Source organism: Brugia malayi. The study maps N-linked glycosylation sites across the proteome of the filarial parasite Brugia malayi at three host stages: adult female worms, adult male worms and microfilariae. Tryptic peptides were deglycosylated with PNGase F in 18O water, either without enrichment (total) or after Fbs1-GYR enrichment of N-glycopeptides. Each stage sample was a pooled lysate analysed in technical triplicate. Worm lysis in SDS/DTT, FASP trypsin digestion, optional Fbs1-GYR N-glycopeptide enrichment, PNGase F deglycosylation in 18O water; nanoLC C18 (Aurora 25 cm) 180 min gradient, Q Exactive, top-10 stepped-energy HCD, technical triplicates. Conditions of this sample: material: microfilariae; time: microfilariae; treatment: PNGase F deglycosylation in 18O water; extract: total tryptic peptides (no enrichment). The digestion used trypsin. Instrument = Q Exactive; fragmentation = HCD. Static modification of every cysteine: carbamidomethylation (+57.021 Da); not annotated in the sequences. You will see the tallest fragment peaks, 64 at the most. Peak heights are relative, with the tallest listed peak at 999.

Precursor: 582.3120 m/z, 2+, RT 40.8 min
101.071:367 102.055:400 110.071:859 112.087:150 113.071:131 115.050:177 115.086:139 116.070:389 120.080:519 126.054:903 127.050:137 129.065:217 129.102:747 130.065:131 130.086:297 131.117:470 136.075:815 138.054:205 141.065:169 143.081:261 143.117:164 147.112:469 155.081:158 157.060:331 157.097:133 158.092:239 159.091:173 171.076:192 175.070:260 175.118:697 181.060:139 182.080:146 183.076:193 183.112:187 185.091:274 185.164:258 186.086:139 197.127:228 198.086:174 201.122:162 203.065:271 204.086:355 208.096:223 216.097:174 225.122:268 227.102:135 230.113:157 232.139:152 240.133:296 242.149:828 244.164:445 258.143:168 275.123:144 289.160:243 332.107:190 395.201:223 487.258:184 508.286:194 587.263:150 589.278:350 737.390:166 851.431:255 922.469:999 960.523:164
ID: LQANTQIYGR (99%)
Elemental formula: C50H82N16O16
Calculated monoisotopic mass: 1162.6095 Da
Error: -0.0 ppm
Bond coverage: 7 of 9
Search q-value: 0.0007
Protein: Proteasome subunit alpha type (bma-pas-6, A0A0K0J8C5)
Organism: Brugia malayi
Measured neutral mass: 1162.609 Da
Stretches of unproven order: L1-Q2, T5-Q6
Peak identities: immonium Q = 101.071, immonium R-NH3 = 112.087, immonium Y = 136.075, y1-NH3 = 158.092, y1 = 175.118, b2-NH3 = 225.122, y2 = 232.139, b2 = 242.149, y3 = 395.201, y4 = 508.286, y6 = 737.390, y7 = 851.431, y8 = 922.469